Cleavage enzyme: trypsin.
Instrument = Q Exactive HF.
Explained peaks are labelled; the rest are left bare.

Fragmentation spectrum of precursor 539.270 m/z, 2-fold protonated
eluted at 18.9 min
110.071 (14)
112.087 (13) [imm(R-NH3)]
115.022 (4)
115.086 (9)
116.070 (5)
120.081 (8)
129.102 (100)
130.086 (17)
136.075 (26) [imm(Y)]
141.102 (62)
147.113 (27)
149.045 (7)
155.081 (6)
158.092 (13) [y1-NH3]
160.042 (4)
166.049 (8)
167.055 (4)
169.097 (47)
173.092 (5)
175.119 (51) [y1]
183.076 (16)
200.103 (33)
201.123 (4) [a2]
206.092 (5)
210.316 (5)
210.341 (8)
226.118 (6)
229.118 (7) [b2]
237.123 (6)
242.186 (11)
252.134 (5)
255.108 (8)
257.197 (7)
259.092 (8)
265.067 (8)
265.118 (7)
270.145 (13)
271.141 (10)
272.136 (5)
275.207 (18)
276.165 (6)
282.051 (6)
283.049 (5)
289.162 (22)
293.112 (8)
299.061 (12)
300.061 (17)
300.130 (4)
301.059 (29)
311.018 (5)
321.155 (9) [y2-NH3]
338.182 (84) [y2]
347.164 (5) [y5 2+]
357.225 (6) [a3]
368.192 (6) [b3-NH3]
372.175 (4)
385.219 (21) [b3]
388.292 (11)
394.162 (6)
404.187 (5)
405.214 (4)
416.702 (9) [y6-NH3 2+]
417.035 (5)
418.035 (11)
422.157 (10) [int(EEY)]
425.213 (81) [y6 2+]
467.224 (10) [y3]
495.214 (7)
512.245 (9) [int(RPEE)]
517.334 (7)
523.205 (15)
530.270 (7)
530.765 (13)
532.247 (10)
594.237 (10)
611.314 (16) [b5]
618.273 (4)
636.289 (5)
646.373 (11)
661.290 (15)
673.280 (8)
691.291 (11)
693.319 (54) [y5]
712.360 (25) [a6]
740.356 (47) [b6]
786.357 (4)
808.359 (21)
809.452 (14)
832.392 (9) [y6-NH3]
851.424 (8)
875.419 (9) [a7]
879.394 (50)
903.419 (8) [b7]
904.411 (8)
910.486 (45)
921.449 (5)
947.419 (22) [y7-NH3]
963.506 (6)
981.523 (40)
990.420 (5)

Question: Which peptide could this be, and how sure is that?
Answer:
  IDRPEEYR (prob. 0.98)
Another precursor seems to contribute: AQAFEQDNR (2+), giving b2 200.103, b3 271.141, y2 289.162, y3 404.187, y4 532.247, y5 661.290, y6 808.359, y7 879.394